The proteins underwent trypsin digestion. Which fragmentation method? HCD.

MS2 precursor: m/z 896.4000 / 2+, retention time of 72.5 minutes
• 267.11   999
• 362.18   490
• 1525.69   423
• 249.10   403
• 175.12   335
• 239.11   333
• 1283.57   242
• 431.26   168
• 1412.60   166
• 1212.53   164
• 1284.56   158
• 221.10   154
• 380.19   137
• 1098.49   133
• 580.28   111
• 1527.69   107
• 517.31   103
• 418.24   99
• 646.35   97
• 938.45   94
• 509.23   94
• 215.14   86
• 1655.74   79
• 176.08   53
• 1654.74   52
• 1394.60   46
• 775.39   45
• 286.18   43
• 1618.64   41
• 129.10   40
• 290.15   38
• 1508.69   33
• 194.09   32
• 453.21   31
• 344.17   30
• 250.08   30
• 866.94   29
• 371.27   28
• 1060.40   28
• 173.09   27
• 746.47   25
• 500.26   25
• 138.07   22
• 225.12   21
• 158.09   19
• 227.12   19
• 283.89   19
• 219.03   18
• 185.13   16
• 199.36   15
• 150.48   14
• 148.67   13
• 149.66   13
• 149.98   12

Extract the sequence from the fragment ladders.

At charge 2+, a precursor m/z of 896.4000 gives a neutral mass of 1790.785 Da.

y ladder as read from the C-terminus, with water plus a proton (19.018) as the base:
y1 175.12: +156.10 = R
y2 290.15: +115.03 = D
y3 418.24: +128.09 = K
y4 517.31: +99.07 = V
y5 646.35: +129.04 = E
y6 775.39: +129.04 = E
y7 938.45: +163.06 = Y
y8 1098.49: +160.04 = C(+57.02)
y9 1212.53: +114.04 = N
y10 1283.57: +71.04 = A
y11 1412.60: +129.03 = maybe E
y12 1525.69: +113.09 = L/I
y13 1654.74: +129.05 = E
Beyond the last y ion, up to the whole peptide (MH+): 137.05 = H

With a proton (1.007) as the starting point, the b ladder from the N-terminus reads:
b2 267.11: +266.10 = possibly E + H
b3 380.19: +113.08 = L/I
b4 509.23: +129.04 = maybe E
b5 580.28: +71.05 = A

From these steps alone: HEL[129.04 Da]ANC(cam)YEEVKDR. L is written for L/I.

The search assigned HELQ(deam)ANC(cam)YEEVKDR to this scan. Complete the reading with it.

129.04: Q(deam), 129.043 by calculation
Calculated mass 1790.789 Da; observed 1790.785 Da.

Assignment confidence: high, 99%
Fragment matches: y1-NH3 (158.09), y1 (175.12), a2 (239.11), b2-H2O (249.10), b2 (267.11), y2 (290.15), b3-H2O (362.18), b3 (380.19), y3 (418.24), b4 (509.23), y4 (517.31), b5 (580.28), y5 (646.35), y6 (775.39), y7 (938.45), y8 (1098.49), y9 (1212.53), y10 (1283.57), y11-H2O (1394.60), y11 (1412.60), y12-NH3 (1508.69), y12 (1525.69), y13 (1654.74), y13 13C (1655.74)